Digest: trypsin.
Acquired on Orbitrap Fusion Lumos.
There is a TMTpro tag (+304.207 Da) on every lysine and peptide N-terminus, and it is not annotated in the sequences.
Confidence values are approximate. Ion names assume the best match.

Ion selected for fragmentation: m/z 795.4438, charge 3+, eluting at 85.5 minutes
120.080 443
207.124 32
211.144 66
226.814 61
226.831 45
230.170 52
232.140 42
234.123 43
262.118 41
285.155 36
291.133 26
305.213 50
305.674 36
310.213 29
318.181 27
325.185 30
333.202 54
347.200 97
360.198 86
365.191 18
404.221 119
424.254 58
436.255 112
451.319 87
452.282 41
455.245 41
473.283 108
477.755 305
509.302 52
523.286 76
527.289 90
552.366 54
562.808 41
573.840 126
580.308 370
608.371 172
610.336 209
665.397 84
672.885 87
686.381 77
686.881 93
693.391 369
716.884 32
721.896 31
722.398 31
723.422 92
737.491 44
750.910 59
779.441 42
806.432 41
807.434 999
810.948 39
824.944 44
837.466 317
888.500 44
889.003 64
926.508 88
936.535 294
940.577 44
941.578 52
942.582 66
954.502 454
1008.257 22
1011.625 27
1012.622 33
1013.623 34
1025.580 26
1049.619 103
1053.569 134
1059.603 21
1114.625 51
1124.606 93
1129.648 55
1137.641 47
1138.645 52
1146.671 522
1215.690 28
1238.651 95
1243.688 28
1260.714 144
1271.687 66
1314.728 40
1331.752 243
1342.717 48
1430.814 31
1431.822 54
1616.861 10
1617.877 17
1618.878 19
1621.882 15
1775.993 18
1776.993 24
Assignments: 807.434 (b5), 1146.671 (y10), 954.502 (b6), 120.080 (imm(F)), 580.308 (b3), 693.391 (b4), 837.466 (y7), 936.535 (y8), 1331.752 (y12), 610.336 (y5), 1260.714 (y11), 1053.569 (b7), 573.840 (y10++), 436.255 (b1), 473.283 (y4), 1049.619 (y9), 1238.651 (b9), 1124.606 (b8), 723.422 (y6), 926.508 (a6), 360.198 (y3), 665.397 (a4), 523.286 (b2), 211.144 (internal PL), 424.254 (internal NPLV), 1129.648 (y10-NH3), 305.213 (intact tag), 234.123 (internal NF-CO), 779.441 (a5), 232.140 (y2), 262.118 (internal NF), 1314.728 (y12-NH3), 305.674 (y5++), 285.155 (internal GIN), 1430.814 (y13), 325.185 (internal NPL), 310.213 (internal PLV), 1243.688 (y11-NH3), 318.181 (internal FVA), 1025.580 (a7), 365.191 (internal NIH)
First choice: MSGINFVANPLVNIHLQGR
ID confidence: almost certain, 99%
Mass error: -1.0 ppm | Cleavages seen: 17 of 18 | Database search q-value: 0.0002 | Precursor neutral mass: 2383.310 Da